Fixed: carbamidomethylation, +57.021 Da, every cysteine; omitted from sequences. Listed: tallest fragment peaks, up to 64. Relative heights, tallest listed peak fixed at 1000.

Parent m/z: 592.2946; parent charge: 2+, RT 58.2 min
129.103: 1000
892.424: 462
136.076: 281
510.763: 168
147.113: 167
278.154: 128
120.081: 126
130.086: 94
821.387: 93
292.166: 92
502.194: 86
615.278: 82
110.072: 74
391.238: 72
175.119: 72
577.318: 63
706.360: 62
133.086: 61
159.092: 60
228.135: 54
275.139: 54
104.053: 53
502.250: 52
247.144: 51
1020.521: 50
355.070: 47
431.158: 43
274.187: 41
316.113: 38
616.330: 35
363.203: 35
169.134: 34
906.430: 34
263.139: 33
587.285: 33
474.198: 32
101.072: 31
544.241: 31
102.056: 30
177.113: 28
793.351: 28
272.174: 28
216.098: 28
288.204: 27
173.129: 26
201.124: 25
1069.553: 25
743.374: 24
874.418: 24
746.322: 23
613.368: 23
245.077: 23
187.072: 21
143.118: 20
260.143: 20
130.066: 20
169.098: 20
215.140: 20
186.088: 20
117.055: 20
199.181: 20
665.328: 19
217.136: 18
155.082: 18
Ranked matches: {"YKADEWLMK": 0.99}
Mods: none
Molecular formula: C55H82N12O15S
Error: +0.3 ppm
Share of listed intensity explained: 73%
Bonds covered: 8 of 8
Measured neutral mass: 1182.575 Da
Residues the ladder does not order: none
Ion assignments: imm. E (102.056), imm. M (104.053), y1-H2O (129.103), y1-NH3 (130.086), imm. Y (136.076), y1 (147.113), imm. W (159.092), int(AD) (187.072), int(DE) (245.077), y2-H2O (260.143), b2-NH3 (275.139), y2 (278.154), b2 (292.166), int(ADE) (316.113), b3 (363.203), y3 (391.238), int(DEW) (431.158), int(ADEW) (502.194), y8-NH3^2+ (502.250), y8^2+ (510.763), int(DEWL) (544.241), y4 (577.318), y5 (706.360), b6 (793.351), y6 (821.387), y7-H2O (874.418), y7 (892.424), b7 (906.430), y8 (1020.521)

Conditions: Sampled organism(s): Homo sapiens. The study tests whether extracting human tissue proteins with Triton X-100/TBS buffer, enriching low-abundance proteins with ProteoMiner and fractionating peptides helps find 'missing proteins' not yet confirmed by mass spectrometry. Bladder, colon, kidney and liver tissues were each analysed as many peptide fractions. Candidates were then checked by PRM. Sample conditions: material: kidney tissue; method: LC-MS/MS, Q Exactive HF. Fragmentation was carried out by HCD.